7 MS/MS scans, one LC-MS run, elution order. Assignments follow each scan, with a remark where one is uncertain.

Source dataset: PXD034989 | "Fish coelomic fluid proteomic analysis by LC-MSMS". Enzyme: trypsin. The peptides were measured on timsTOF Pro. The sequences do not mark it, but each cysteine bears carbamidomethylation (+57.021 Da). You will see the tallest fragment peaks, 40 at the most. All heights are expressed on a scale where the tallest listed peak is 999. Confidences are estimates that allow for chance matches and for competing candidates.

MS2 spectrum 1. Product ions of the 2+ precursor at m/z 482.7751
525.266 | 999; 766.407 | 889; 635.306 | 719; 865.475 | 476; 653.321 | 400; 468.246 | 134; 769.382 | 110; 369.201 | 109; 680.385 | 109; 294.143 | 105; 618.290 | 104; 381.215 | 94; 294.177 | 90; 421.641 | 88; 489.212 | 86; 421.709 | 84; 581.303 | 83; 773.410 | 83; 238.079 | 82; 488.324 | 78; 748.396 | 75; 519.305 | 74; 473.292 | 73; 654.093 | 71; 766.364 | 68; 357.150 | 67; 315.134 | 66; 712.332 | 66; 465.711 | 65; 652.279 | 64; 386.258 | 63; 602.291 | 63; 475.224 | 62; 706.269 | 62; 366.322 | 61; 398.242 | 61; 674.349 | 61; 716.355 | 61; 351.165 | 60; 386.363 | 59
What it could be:
1. VVLQGSSFK [very high]
Modifications: none
Monoisotopic mass: 963.5389 Da
Share of listed intensity explained: 63%
Peak assignments: 294.18 -> y2 | 381.22 -> y3 | 398.24 -> internal VLQG | 468.25 -> y4 | 525.27 -> y5 | 635.31 -> y6-H2O | 653.32 -> y6 | 748.40 -> y7-H2O | 766.41 -> y7 | 865.48 -> y8

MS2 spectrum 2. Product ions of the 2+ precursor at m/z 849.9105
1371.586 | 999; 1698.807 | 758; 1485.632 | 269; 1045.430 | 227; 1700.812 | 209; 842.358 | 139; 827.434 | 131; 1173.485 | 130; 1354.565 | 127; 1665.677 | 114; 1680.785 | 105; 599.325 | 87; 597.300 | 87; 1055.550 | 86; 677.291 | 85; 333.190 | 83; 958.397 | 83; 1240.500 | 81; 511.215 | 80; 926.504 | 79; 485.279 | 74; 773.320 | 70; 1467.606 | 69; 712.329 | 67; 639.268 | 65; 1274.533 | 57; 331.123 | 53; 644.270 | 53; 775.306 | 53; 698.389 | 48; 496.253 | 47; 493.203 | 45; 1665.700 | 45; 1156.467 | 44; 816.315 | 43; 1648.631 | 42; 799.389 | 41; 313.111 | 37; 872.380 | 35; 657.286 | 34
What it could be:
1. TPAENMEVEVNPGGVR [high]
Modifications: none
Monoisotopic mass: 1697.8043 Da
Share of listed intensity explained: 29%
Peak assignments: 485.28 -> y5 | 599.33 -> y6 | 644.27 -> b6 | 698.39 -> y7 | 773.32 -> b7 | 799.39 -> y15++ | 827.43 -> y8 | 872.38 -> b8 | 926.50 -> y9 | 1055.55 -> y10 | 1698.81 -> precursor

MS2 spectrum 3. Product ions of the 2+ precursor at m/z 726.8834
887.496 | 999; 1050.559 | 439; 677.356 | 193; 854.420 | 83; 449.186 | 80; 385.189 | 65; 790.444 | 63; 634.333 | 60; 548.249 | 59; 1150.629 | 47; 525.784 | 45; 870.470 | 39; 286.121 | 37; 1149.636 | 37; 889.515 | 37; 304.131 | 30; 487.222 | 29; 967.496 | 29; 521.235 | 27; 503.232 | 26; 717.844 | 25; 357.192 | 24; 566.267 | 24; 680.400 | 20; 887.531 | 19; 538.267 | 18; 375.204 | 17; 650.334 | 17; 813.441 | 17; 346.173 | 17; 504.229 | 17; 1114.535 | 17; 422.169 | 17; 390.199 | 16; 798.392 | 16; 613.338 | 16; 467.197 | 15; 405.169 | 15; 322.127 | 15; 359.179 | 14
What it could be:
1. MATVYPLPIYER [high]
Modifications: none
Monoisotopic mass: 1451.7483 Da
Share of listed intensity explained: 74%
Peak assignments: 286.12 -> b3-H2O | 304.13 -> b3 | 385.19 -> b4-H2O | 525.78 -> y8++ | 538.27 -> a5 | 548.25 -> b5-H2O | 566.27 -> b5 | 677.36 -> y5 | 790.44 -> y6 | 870.47 -> y7-NH3 | 887.50 -> y7 | 1050.56 -> y8 | 1149.64 -> y9

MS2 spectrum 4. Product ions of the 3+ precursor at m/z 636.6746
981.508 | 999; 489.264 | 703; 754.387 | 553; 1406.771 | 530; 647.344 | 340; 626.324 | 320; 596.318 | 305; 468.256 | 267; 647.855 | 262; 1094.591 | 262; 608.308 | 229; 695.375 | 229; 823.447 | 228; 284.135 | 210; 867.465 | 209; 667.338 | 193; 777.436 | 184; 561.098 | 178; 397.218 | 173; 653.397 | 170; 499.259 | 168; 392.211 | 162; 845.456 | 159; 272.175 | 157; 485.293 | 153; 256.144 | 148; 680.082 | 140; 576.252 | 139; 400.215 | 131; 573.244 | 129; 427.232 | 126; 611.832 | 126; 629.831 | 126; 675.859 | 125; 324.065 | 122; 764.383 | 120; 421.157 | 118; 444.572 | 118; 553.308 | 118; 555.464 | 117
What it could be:
1. AFPWLAQINIQHPSASK [very high]
Modifications: none
Monoisotopic mass: 1907.0054 Da
Share of listed intensity explained: 60%
Peak assignments: 392.21 -> y4 | 427.23 -> internal AQIN | 468.26 -> internal PWLA | 489.26 -> y5 | 596.32 -> internal PWLAQ | 608.31 -> y6-H2O | 611.83 -> y11++ | 626.32 -> y6 | 647.34 -> y12++ | 695.38 -> y13-NH3++ | 754.39 -> y7 | 845.46 -> y15++ | 867.47 -> y8 | 981.51 -> y9 | 1094.59 -> y10 | 1406.77 -> y13

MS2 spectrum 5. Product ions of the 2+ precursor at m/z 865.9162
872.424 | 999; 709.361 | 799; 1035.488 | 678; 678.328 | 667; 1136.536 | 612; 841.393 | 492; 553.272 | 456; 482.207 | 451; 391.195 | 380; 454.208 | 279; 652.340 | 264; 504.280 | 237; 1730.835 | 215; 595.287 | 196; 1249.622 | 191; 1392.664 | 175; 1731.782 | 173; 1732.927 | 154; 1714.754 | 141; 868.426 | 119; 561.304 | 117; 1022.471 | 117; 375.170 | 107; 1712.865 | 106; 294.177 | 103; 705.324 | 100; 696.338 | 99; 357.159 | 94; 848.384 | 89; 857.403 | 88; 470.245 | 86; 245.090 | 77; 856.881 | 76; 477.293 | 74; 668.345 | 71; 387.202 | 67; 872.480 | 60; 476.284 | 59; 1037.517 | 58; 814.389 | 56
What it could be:
1. (-17.03)-QPLCLTYYGVTYNR [very high]
Modifications: cyclisation to pyroglutamate on the N-terminus
Monoisotopic mass: 1729.8134 Da
Share of listed intensity explained: 73%
Peak assignments: 294.18 -> a3 | 357.16 -> internal CLT-H2O | 375.17 -> internal CLT | 454.21 -> a4 | 482.21 -> b4 | 553.27 -> y4 | 595.29 -> b5 | 652.34 -> y5 | 668.35 -> a6 | 678.33 -> b6-H2O | 696.34 -> b6 | 705.32 -> y11++ | 709.36 -> y6 | 841.39 -> b7-H2O | 857.40 -> precursor-NH3++ | 872.42 -> y7 | 1022.47 -> b8 | 1035.49 -> y8 | 1136.54 -> y9 | 1249.62 -> y10

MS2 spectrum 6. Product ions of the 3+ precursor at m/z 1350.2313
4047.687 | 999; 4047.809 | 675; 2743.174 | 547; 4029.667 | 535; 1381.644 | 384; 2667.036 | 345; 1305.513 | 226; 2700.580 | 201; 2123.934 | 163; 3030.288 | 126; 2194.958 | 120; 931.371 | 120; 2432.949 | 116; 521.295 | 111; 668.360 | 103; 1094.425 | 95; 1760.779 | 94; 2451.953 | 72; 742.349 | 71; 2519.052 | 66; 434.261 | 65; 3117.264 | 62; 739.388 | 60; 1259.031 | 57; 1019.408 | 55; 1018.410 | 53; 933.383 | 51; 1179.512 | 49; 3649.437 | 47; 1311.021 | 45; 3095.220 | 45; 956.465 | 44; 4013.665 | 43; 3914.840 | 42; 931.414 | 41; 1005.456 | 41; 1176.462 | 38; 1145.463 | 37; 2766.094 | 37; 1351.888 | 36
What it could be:
1. VCQDGGQWSGTEPQCYADFTYDTPEEASEAFSSSLK via the M+1 peak [high]
Modifications: only the fixed ones
Monoisotopic mass: 4046.6735 Da
Share of listed intensity explained: 63%
Peak assignments: 434.26 -> y4 | 521.30 -> y5 | 668.36 -> y6 | 739.39 -> y7 | 931.37 -> b8 | 931.41 -> y17++ | 1018.41 -> b9 | 1019.41 -> b9 isotope | 1176.46 -> b11 | 1179.51 -> y21++ | 1305.51 -> b12 | 1381.64 -> y13 | 1760.78 -> y16 | 2123.93 -> y19 | 2194.96 -> y20 | 2432.95 -> b21-H2O | 2667.04 -> b23 | 2743.17 -> y24 | 3030.29 -> y27 | 3117.26 -> y28 | 4047.69 -> precursor

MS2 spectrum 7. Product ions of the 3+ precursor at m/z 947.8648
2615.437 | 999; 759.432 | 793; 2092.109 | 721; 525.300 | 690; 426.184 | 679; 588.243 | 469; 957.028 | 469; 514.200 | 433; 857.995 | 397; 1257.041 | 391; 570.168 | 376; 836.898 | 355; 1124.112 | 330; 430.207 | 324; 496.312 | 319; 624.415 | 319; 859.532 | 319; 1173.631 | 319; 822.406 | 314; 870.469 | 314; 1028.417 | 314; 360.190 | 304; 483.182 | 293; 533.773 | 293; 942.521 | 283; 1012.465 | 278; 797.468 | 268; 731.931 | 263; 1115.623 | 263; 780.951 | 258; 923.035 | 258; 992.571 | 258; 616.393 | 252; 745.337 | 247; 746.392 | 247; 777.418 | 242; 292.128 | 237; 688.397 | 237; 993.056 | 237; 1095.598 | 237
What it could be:
1. RILPTAVGVPMELSLYTAAVAAASVNVK [low]
Peak assignments: 688.40 -> y7 | 759.43 -> y8 | 780.95 -> b15-NH3++ | 957.03 -> b18++ | 1095.60 -> y22++